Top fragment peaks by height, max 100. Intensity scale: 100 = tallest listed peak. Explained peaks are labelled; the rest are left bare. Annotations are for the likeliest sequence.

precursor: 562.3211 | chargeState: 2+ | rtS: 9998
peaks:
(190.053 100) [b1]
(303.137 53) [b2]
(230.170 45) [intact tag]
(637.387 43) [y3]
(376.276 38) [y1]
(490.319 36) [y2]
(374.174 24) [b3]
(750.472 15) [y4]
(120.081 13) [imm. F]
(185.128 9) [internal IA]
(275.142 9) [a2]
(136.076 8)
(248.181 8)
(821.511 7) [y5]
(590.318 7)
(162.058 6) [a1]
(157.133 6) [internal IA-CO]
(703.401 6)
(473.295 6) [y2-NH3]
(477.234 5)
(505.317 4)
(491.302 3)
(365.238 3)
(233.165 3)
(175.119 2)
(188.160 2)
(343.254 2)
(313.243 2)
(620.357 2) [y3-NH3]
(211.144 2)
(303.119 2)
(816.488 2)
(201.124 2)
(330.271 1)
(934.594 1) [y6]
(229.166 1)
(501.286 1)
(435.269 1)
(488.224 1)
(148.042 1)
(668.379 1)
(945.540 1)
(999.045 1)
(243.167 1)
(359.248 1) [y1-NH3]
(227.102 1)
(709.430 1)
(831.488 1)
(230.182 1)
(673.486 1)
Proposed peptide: [+42.0106]-M[+15.9949]IALFNK[+229.1629] (confidence 99%)
Elemental formula: C49[13C]4H87N10[15N]O13S; Bond coverage: 6 of 6; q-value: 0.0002; Protein match: ADP-ribosylation factor-like protein 8A (ARL8A, Q96BM9); Residues: 1-7; Protein's organism: Homo sapiens; Order not fixed by the main ion series: none

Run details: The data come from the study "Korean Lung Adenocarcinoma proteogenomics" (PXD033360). The sample derives from Homo sapiens. Experimental condition: material: lung tissue; clinical group: never-smoker lung adenocarcinoma without EGFR or ALK alteration; extract: tryptic peptides, high-pH reversed-phase fraction, global proteome; fraction: 9. The enzyme used for digestion was trypsin. Instrument = Q Exactive; fragmentation = HCD.